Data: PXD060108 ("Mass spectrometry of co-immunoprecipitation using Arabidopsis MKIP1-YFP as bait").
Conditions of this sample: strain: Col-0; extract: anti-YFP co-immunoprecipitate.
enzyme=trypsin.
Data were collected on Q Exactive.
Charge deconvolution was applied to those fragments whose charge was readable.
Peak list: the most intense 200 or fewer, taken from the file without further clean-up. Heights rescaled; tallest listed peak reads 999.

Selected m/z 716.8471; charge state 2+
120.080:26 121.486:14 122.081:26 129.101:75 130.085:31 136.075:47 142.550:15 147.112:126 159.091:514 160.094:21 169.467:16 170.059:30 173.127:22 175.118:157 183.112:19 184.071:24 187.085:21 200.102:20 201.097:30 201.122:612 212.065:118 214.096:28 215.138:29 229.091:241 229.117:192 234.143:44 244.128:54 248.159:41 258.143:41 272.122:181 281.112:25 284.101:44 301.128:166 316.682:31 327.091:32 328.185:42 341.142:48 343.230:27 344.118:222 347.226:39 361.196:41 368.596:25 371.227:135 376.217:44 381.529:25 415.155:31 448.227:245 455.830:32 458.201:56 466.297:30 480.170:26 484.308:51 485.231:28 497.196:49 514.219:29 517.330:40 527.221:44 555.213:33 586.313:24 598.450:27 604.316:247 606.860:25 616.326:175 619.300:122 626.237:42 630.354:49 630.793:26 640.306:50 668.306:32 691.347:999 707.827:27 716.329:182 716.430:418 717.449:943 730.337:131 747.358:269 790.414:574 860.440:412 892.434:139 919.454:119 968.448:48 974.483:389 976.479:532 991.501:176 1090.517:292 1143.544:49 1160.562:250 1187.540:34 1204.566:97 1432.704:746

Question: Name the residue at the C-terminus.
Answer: R = arginine.

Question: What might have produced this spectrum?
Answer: DINNGEVSGVSWR
How sure: 99%

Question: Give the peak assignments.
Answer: y6 691.347; a2 201.122; y7 790.414; y9 976.479; imm(W) 159.091; y10 1090.517; y5 604.316; y3 448.227; int NN 229.091; b2 229.117; y1 175.118; y8 919.454; y11 1204.566; int VSG 244.128; b5-NH3 497.196; b6-NH3 626.237; y2 361.196; y11-NH3 1187.540; int NNGE 415.155; int NN-CO 201.097; b5 514.219; parent-H2O++ 707.827; imm(W) M+1 160.094

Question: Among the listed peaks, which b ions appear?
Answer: b2 and b5.

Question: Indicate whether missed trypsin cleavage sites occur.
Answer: No missed sites.

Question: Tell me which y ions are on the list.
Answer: y1, y2, y3, y5, y6, y7, y8, y9, y10 and y11.

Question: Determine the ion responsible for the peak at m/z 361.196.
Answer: m/z: 361.196 | Ion: y2 | Description: the last 2 residues (WR), charge 1+